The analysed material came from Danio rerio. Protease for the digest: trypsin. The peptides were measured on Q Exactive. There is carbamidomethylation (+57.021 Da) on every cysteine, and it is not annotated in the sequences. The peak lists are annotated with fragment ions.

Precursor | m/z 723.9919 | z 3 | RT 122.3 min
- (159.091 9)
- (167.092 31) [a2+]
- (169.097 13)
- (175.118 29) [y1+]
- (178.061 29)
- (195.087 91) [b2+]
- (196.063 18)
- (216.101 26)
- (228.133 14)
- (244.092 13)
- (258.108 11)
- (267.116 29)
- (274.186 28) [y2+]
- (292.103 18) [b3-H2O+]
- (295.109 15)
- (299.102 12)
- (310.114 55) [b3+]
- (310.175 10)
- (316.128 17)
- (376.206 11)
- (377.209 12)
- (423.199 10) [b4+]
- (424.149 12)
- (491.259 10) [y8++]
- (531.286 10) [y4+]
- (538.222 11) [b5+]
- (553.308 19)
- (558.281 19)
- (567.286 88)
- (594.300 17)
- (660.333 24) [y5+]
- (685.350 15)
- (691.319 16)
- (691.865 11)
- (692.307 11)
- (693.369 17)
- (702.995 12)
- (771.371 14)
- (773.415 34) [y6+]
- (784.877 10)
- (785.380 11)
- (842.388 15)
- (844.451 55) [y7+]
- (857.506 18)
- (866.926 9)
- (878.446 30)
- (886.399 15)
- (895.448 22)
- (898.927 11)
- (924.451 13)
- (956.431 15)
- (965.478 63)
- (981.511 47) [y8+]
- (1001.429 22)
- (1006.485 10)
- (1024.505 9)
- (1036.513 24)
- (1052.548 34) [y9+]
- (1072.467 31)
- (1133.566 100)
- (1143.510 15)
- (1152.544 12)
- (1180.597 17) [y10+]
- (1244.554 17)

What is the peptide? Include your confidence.
GHDIDSM(+15.99)M(+15.99)AQAHALEQEVR, 99%
Likely also present: WEPASGQVQQYR, 2+, precursor 724.85. Ions: 316.128 b2+, 594.300 y4+, 693.369 y5+, 878.446 y7+, 965.478 y8+, 1036.513 y9+, 1133.566 y10+